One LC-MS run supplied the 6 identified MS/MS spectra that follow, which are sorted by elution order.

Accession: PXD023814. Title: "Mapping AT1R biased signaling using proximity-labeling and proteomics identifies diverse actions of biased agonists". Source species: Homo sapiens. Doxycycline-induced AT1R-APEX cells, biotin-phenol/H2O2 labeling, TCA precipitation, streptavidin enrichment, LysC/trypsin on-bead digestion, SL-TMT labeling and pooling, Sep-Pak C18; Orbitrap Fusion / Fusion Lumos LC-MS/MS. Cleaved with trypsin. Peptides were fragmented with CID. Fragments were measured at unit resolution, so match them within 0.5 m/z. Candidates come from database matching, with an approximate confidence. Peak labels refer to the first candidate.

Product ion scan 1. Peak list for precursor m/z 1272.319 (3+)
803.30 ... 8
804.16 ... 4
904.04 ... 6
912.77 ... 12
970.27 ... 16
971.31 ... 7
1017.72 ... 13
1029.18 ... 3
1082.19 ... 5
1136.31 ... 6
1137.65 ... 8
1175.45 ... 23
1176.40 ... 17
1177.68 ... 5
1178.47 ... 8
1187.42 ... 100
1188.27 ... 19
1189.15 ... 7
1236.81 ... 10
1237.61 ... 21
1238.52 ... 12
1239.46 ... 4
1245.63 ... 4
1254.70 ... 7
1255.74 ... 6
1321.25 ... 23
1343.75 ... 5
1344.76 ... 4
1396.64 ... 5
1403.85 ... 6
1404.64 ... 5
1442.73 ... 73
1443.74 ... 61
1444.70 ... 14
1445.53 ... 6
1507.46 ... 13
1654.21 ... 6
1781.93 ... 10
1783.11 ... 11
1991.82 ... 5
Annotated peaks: 970.27 y8 | 1237.61 y11 | 912.77 y17²⁺ | 1017.72 y19²⁺ | 1082.19 y20²⁺ | 1187.42 y22²⁺ | 1236.81 y23²⁺ | 803.30 b6 | 1175.45 b9 | 1343.75 b11 | 1442.73 b12 | 1781.93 b15 | 1991.82 b17 | 1254.70 b10-H2O | 804.16 b6 13C | 971.31 y8 13C | 1176.40 b9 13C | 1238.52 y11 13C | 1255.74 b10-H2O 13C | 1344.76 b11 13C | 1443.74 b12 13C | 1783.11 b15 13C
Candidate: (+229.16)-GDGESQPQFPAVPLEPLPTTEGTPGLPLQQAEER
Probability correct: 0.90
Matched intensity: 75%; Taxon: Homo sapiens; Stretches of unproven order: G1-Q6, P7-F9, P10-A11, P13-L14, P16-L17, P18-T23, P24-L26, P27-R34

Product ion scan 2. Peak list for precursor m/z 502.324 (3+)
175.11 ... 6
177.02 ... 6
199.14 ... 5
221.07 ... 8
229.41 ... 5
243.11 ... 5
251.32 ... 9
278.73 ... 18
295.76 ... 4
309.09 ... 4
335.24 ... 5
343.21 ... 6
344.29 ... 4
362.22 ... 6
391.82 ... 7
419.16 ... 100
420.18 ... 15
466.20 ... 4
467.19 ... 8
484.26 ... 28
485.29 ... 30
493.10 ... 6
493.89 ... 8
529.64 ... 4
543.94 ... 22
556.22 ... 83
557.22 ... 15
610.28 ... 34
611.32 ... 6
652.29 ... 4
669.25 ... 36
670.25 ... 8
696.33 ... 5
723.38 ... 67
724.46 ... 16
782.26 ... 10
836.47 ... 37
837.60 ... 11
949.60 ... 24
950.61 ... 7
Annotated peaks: 175.11 y1 | 419.16 y3 | 556.22 y4 | 278.73 y4²⁺ | 669.25 y5 | 335.24 y5²⁺ | 782.26 y6 | 391.82 y6²⁺ | 343.21 b1 | 610.28 b4 | 723.38 b5 | 362.22 b5²⁺ | 836.47 b6 | 949.60 b7 | 543.94 b8²⁺ | 652.29 y5-NH3 | 466.20 b7-H2O²⁺ | 420.18 y3 13C | 557.22 y4 13C | 611.32 b4 13C | 670.25 y5 13C | 724.46 b5 13C | 837.60 b6 13C | 950.61 b7 13C
Candidate: (+229.16)-LPLGLLLHPFR
Probability correct: 0.99
Matched intensity: 80%; Taxon: Homo sapiens; Stretches of unproven order: P2-G4, P9-F10

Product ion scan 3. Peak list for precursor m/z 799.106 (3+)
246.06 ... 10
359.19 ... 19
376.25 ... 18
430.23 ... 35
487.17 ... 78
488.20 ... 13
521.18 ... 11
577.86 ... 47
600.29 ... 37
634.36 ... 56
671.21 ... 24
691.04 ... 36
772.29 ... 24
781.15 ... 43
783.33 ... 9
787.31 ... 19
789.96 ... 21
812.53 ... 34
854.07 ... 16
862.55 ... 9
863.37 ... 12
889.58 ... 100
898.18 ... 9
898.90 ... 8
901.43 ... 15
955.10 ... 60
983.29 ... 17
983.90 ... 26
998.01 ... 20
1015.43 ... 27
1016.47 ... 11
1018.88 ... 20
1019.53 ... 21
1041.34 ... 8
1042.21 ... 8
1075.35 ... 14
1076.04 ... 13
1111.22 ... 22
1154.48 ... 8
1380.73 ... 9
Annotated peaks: 246.06 y2 | 359.19 y3 | 430.23 y4 | 487.17 y5 | 600.29 y6 | 671.21 y7 | 772.29 y8 | 901.43 y9 | 1015.43 y10 | 783.33 b5 | 1041.34 b7 | 521.18 b7²⁺ | 1154.48 b8 | 577.86 b8²⁺ | 634.36 b9²⁺ | 1380.73 b10 | 691.04 b10²⁺ | 812.53 b12²⁺ | 898.18 b14²⁺ | 955.10 b15²⁺ | 983.90 b16²⁺ | 1019.53 b17²⁺ | 1075.35 b18²⁺ | 1111.22 b19²⁺ | 854.07 b13-H2O²⁺ | 889.58 b14-H2O²⁺ | 863.37 y16²⁺ or b13²⁺ | 488.20 y5 13C | 1016.47 y10 13C
Candidate: (+229.16)-NPDNLEELLLNETALGALAR
Probability correct: 0.99
Matched intensity: 80%; Taxon: Homo sapiens; Stretches of unproven order: N1-L5

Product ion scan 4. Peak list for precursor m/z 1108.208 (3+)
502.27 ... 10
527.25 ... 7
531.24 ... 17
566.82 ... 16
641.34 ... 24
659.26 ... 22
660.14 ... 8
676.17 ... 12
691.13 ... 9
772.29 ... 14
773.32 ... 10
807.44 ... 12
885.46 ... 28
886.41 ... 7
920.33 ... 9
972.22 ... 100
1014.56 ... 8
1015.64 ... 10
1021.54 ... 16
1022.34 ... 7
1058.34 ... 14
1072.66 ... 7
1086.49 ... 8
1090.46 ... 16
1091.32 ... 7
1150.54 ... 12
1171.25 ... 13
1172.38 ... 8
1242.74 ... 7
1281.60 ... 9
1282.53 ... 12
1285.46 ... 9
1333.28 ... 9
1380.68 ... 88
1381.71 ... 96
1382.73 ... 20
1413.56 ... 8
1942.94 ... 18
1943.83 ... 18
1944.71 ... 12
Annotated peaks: 531.24 y4 | 659.26 y5 | 772.29 y6 | 885.46 y7 | 1014.56 y8 | 1242.74 y10 | 1942.94 y17 | 972.22 y17²⁺ | 676.17 b4 | 807.44 b5 | 920.33 b6 | 1150.54 b8 | 1281.60 b9 | 1380.68 b10 | 641.34 y5-H2O or b9²⁺ | 1021.54 b7 or y18²⁺ | 660.14 y5 13C | 886.41 y7 13C | 1943.83 y17 13C
Candidate: (+229.16)-VMSEMLTEMVPGQEDSSDLELLQELNR
Probability correct: 0.99
Matched intensity: 58%; Taxon: Homo sapiens; Stretches of unproven order: V1-E4, T7-E8, P11-S17, D18-L19, E24-R27

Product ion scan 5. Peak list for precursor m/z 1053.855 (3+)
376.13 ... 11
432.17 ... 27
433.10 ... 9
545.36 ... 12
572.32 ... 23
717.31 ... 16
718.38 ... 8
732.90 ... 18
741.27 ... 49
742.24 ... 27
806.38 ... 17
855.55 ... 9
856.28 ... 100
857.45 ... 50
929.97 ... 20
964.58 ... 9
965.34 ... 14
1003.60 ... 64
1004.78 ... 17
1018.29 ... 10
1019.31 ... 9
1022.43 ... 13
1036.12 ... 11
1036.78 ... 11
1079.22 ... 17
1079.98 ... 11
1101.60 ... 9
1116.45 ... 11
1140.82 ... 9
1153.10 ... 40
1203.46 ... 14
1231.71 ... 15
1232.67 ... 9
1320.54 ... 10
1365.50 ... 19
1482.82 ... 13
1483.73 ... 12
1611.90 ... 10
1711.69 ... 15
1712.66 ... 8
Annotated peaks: 432.17 y3 | 545.36 y4 | 741.27 y6 | 1003.60 y8 | 1116.45 y9 | 1231.71 y10 | 1036.12 y17²⁺ | 1365.50 y24²⁺ | 717.31 b5 | 1482.82 b12 | 1611.90 b13 | 806.38 b13²⁺ | 965.34 b16²⁺ | 1022.43 b17²⁺ | 1079.22 b18²⁺ | 856.28 y7 or b14²⁺ | 433.10 y3 13C | 718.38 b5 13C | 742.24 y6 13C | 1004.78 y8 13C | 1232.67 y10 13C | 1483.73 b12 13C
Candidate: (+229.16)-TVGMVAGDEETYEVFADLFDPVIQER
Probability correct: 0.90
Matched intensity: 63%; Taxon: Homo sapiens; Stretches of unproven order: T1-V2, G3-V5, A6-E9, E10-Y12, V14-A16, F19-D20, P21-V22, Q24-R26

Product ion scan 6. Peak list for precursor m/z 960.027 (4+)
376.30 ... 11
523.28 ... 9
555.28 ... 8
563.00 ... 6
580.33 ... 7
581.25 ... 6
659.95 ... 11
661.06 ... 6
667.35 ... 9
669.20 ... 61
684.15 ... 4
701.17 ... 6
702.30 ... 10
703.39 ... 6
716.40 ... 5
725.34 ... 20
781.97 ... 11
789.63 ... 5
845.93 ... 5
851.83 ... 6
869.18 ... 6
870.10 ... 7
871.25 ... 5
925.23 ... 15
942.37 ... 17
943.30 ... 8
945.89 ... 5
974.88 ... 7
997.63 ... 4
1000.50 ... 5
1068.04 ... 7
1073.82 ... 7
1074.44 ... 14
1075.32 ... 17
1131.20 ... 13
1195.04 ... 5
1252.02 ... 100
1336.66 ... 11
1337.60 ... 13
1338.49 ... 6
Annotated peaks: 376.30 y1 | 523.28 y2 | 580.33 y3 | 667.35 y4 | 1336.66 y11 | 669.20 y11²⁺ | 725.34 y12²⁺ | 789.63 y13²⁺ | 845.93 y14²⁺ | 555.28 b3 | 702.30 b4 | 997.63 b7 | 925.23 b14²⁺ | 1074.44 b17²⁺ | 703.39 b4 13C
Candidate: (+229.16)-VLIFPVVQQFTEAFVQALQIPDGPTSDSGFK(+229.16)
Probability correct: 0.99
Matched intensity: 41%; Taxon: Homo sapiens; Stretches of unproven order: V1-I3, P5-V7, Q8-F14, V15-A17, P21-D27